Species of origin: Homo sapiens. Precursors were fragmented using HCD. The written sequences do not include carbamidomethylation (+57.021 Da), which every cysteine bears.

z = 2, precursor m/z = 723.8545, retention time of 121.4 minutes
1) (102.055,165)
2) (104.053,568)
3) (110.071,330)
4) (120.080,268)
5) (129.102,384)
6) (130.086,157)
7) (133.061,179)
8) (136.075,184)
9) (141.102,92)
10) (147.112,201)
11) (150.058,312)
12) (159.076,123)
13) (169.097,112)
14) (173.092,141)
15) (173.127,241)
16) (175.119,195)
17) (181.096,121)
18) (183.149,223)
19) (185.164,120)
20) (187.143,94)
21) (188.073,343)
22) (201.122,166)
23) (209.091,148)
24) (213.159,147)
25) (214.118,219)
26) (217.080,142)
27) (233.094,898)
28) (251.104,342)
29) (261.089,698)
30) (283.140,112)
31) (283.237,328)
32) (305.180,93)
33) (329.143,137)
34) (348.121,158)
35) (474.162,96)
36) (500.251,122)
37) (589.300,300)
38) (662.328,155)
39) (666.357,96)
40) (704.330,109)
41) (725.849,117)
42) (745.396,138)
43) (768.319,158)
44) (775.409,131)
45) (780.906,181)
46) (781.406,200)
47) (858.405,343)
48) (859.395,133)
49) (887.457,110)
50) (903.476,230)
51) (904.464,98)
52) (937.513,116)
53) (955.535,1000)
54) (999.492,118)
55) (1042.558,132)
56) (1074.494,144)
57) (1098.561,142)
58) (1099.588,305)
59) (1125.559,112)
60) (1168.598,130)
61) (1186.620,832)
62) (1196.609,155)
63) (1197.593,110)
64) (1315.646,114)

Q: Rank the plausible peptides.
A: {"MESGSPLRPGLATM": "99%"}

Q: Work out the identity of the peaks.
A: 955.535: y9, 233.094: a2, 1186.620: y12, 261.089: b2, 104.053: imm M, 858.405: b8, 251.104: y2, 150.058: y1, 1099.588: y11, 589.300: y6, 102.055: imm E, 348.121: b3, 1196.609: b12, 217.080: int(ES), 173.092: int(AT), 745.396: y7, 329.143: int(SGSP), 1042.558: y10, 1168.598: y12-H2O, 937.513: y9-H2O, 1315.646: y13, 1125.559: b11, 474.162: b5-H2O

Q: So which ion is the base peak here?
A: Peak m/z 955.535 -> y9: the last 9 residues (PLRPGLATM), charge 1+.

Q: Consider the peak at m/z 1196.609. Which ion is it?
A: The ion at m/z 1196.609 is b12, corresponding to the first 12 residues (MESGSPLRPGLA), charge 1+.

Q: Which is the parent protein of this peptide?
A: Endothelial transcription factor GATA-2 (GATA2, P23769), residues 223 to 236.